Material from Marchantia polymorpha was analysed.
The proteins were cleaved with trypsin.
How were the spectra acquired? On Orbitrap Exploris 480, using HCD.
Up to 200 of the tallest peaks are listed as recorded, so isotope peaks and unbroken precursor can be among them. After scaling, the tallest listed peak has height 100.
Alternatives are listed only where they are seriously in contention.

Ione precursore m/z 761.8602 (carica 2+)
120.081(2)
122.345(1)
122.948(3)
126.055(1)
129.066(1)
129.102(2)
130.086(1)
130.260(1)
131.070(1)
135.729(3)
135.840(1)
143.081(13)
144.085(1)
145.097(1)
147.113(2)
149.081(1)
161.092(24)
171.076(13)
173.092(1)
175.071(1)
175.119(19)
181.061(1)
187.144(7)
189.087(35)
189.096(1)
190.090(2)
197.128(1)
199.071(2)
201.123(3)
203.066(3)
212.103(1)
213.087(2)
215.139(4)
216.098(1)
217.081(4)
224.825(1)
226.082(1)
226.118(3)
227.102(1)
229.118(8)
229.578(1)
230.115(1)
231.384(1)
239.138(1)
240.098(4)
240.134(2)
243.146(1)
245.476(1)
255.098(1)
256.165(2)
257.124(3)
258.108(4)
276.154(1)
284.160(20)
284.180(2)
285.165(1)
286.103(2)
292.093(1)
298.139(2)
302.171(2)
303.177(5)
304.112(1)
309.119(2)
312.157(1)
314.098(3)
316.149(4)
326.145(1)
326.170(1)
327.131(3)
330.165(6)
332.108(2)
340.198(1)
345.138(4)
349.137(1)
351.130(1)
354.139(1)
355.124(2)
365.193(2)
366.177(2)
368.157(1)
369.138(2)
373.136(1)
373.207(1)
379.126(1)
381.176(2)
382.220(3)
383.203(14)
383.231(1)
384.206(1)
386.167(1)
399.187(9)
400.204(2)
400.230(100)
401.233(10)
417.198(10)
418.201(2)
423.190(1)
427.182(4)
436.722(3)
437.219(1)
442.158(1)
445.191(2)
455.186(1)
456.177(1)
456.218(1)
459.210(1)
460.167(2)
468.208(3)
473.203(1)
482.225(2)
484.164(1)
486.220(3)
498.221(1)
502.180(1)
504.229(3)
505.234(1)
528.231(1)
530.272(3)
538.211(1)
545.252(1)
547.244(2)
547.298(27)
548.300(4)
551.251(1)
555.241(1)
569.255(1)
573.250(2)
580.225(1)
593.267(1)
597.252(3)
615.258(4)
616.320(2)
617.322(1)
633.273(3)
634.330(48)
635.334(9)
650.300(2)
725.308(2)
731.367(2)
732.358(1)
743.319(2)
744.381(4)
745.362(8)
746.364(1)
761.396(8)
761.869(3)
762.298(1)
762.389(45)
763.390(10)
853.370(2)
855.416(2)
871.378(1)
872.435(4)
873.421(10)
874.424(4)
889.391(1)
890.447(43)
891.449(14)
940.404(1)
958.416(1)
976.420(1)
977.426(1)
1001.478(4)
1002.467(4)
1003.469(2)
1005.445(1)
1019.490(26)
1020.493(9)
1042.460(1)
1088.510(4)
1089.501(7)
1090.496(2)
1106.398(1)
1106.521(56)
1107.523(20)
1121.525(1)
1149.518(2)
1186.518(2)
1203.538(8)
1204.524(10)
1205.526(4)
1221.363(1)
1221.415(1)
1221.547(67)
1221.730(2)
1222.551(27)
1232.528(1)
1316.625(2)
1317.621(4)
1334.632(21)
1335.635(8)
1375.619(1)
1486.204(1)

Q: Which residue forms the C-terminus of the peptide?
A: Arginine, R.

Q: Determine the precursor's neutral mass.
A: The neutral mass is 1521.706 Da, from (m/z − 1.00728) × 2.

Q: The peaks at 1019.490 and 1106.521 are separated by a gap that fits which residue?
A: The distance between the peaks is 87.031, which fits the residue mass of serine (S), 87.032.

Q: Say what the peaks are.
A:
y1+ 175.119
y2+ 303.177
y3+ 400.230
y4+ 547.298
y5+ 634.330
y7+ 890.447
y8+ 1019.490
y9+ 1106.521
y10+ 1221.547
y11+ 1334.632
b2+ 189.087
b3+ 302.171
b4+ 417.198
b5+ 504.229
b6+ 633.273
b8+ 889.391
b9+ 976.420
y2-H2O+ 285.165
y3-H2O+ 382.220
y3-NH3+ 383.203
y4-NH3+ 530.272
y5-H2O+ 616.320
y6-H2O+ 744.381
y6-NH3+ 745.362
y7-H2O+ 872.435
y7-NH3+ 873.421
y7-H2O++ 436.722
y8-H2O+ 1001.478
y8-NH3+ 1002.467
y9-H2O+ 1088.510
y9-NH3+ 1089.501
y9-NH3++ 545.252
y10-NH3+ 1204.524
y11-H2O+ 1316.625
b2-H2O+ 171.076
b3-H2O+ 284.160
b4-H2O+ 399.187
b5-H2O+ 486.220
b6-H2O+ 615.258
b7-H2O+ 743.319
b8-H2O+ 871.378
b9-H2O+ 958.416
a2+ 161.092
int DS-CO 175.071
int TL-CO 187.144
int TL-H2O 197.128
int SE-H2O 199.071
int LD-CO 201.123
int DS 203.066
int TL 215.139
int QS 216.098
int SE 217.081
int PQ 226.118
int LD 229.118
int EQ-CO 230.115
int EQ-H2O 240.098
int QQ 257.124
int EQ 258.108
int LDS-H2O 298.139
int TLD-H2O 312.157
int DSE-H2O 314.098
int LDS 316.149
int SEQ-H2O 327.131
int TLD 330.165
int DSE 332.108
int SEQ 345.138
int EQQ-H2O 368.157
int EQQ 386.167
int LDSE 445.191
int DSEQ 460.167
imm F 120.081
b2+ iso1 190.090
y3-NH3+ iso1 384.206
y3+ iso1 401.233
b4+ iso1 418.201
b5+ iso1 505.234
y4+ iso1 548.300
y5-H2O+ iso1 617.322
y5+ iso1 635.334
y6-NH3+ iso1 746.364
y7-NH3+ iso1 874.424
y7+ iso1 891.449
b9+ iso1 977.426
y8-NH3+ iso1 1003.469
y8+ iso1 1020.493
y9-NH3+ iso1 1090.496
y9+ iso1 1107.523
y10-NH3+ iso1 1205.526
y10+ iso1 1222.551
y11+ iso1 1335.635

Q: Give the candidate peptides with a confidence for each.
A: STLDSEQQSFPQR - very strong

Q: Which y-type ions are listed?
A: y1, y2, y3, y4, y5, y7, y8, y9, y10 and y11.